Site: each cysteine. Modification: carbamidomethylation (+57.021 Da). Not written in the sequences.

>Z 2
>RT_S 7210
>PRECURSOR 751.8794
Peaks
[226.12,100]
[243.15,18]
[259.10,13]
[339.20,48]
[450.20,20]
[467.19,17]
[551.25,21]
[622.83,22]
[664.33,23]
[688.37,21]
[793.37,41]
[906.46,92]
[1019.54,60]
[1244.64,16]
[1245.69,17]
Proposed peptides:
#1 SGNPQILELTCE[Methyl]K | 85%
Modifications: methylation on E12
Molecular formula: C63H107N17O23S
Matched intensity: 89%
Bonds covered: 7 of 12
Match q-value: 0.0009
Measured neutral mass: 1501.744 Da
Order taken from the database: S1-N3, P4-Q5, C11-K13
Identified fragments: 450.20 y3, 551.25 y4, 664.33 y5, 793.37 y6, 906.46 y7, 1019.54 y8, 1244.64 y10, 622.83 y10++, 259.10 b3, 467.19 b5-NH3, 226.12 PQ internal, 339.20 PQI internal

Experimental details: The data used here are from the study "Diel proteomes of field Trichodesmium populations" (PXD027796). Experimental condition: organism: Trichodesmium; material: colonies of mixed morphology; setting: open ocean surface, subtropical Atlantic; extract: SDS protein extract, tryptic digest. Cleaved with trypsin. Spectra from Q Exactive HF.